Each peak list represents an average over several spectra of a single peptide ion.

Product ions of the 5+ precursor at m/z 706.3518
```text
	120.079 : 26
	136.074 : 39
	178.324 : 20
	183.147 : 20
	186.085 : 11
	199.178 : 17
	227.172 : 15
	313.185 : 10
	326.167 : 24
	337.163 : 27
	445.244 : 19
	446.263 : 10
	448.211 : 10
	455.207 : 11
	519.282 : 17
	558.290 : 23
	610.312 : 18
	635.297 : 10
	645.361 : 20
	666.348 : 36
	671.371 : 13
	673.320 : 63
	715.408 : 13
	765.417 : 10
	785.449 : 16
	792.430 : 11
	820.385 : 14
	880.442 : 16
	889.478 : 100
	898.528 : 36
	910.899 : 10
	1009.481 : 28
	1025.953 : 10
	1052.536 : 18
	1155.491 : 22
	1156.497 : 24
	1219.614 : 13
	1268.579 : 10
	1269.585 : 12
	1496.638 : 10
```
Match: GQDDAIMEEHQIQPIDMVVVNLYPFAQTVAR
Confidence: highly likely, 90%
Next best: none in contention
Chemical formula: C155H243N41O49S2 | Calculated mass: 3526.7225 Da | Share of listed intensity explained: 38% | Cleavages seen: 8 of 30
Annotated peaks:
immonium F: 120.079
immonium Y: 136.074
b2: 186.085
int(VVN): 313.185
int(PID): 326.167
y8 2+: 445.244
y4: 446.263
int(FAQT): 448.211
y6: 645.361
y7: 792.430
y8: 889.478
b16 2+: 910.899
b18 2+: 1025.953
y9: 1052.536

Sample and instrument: Sample source (organism): Escherichia coli. Fragmentation technique: HCD.